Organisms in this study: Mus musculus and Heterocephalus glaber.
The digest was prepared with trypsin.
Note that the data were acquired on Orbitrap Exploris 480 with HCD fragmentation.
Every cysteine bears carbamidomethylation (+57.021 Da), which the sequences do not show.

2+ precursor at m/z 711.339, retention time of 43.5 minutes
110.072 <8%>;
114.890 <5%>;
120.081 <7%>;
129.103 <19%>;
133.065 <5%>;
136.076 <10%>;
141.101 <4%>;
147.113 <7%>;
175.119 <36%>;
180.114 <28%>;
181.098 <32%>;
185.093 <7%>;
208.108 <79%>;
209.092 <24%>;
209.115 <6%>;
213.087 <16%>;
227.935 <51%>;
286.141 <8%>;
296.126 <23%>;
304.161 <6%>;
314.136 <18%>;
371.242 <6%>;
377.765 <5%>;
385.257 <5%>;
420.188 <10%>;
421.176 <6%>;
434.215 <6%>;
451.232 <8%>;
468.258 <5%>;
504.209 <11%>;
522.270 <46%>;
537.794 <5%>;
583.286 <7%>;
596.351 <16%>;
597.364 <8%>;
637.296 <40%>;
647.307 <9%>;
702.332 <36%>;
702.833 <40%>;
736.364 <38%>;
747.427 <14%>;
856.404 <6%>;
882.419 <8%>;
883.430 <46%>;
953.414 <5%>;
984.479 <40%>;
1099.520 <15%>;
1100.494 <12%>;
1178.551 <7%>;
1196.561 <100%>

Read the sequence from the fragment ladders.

The 2+ precursor at m/z 711.339 corresponds to a neutral mass of 1420.663 Da.

y ladder from the C-terminus, baseline water + proton = 19.018:
y1 175.119: +156.101 = R
y2 304.161: +129.042 = E
y3 451.232: +147.071 = F
y4 522.270: +71.038 = A
y5 637.296: +115.026 = D
y6 736.364: +99.068 = V
y7 883.430: +147.066 = F
y8 984.479: +101.049 = T
y9 1099.520: +115.041 = D
y10 1196.561: +97.041 = P
Beyond the last y ion, up to the whole peptide (MH+): 225.11 = a gap that may be P + Q (this step gives no order)

Together the steps give {225.11}PDTFVDAFER, with each open stretch written as its mass.

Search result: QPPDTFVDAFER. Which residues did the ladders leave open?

The gap of 225.11 is QP, calculated 225.111.
Its calculated mass is 1420.662 Da, and the precursor gives 1420.663.

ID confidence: confident, 99%
Peak annotations:
| m/z | ion |
|---|---|
| 120.081 | imm. F |
| 175.119 | y1 |
| 185.093 | internal PD-CO |
| 208.108 | b2-H2O |
| 209.092 | b2-NH3 |
| 213.087 | internal PD |
| 286.141 | internal VDA |
| 296.126 | internal PDT-H2O |
| 304.161 | y2 |
| 314.136 | internal PDT |
| 420.188 | b4-H2O |
| 421.176 | b4-NH3 |
| 451.232 | y3 |
| 522.270 | y4 |
| 637.296 | y5 |
| 647.307 | y11++ |
| 702.332 | precursor-H2O++ |
| 702.833 | precursor-NH3++ |
| 736.364 | y6 |
| 883.430 | y7 |
| 984.479 | y8 |
| 1099.520 | y9 |
| 1100.494 | b10-H2O |
| 1178.551 | y10-H2O |
| 1196.561 | y10 |